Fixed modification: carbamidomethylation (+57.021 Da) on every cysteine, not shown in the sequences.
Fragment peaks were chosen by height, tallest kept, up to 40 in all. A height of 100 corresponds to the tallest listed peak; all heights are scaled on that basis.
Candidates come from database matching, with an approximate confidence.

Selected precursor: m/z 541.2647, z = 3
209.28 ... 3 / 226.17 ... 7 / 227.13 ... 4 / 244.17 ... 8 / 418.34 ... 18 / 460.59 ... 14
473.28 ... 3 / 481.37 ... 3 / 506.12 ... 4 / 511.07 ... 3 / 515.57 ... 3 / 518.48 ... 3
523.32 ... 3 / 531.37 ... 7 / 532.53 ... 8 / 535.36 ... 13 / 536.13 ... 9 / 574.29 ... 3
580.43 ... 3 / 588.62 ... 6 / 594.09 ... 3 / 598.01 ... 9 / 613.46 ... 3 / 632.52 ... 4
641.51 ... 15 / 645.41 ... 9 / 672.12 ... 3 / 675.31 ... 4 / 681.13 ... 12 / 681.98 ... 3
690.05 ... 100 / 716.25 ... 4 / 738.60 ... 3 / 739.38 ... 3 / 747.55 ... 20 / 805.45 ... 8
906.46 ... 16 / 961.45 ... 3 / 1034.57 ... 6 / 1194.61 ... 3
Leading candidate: KDPSCKTCNISVGR
Est. probability: 0.99
Other possibilities: none
Modifications: only the fixed ones | Molecular formula: C64H112N22O23S2 | Calculated monoisotopic mass: 1620.7712 Da | Bond coverage: 10 of 13 | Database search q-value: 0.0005 | Observed mass: 1620.772 Da
Ion assignments: 226.17 b2-H2O, 244.17 b2, 418.34 y4, 460.59 y12 3+, 531.37 y5, 535.36 precursor-H2O 3+, 598.01 y10 2+, 632.52 y11-H2O 2+, 641.51 y11 2+, 645.41 y6, 681.13 y12-H2O 2+, 690.05 y12 2+, 716.25 b6, 747.55 y13 2+, 805.45 y7, 906.46 y8, 1034.57 y9, 1194.61 y10

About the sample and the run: The sample material stems from Pogona vitticeps. Protease: trypsin. Which instrument? Orbitrap Fusion Lumos. Low-resolution MS/MS; allow 0.5 m/z on fragment masses.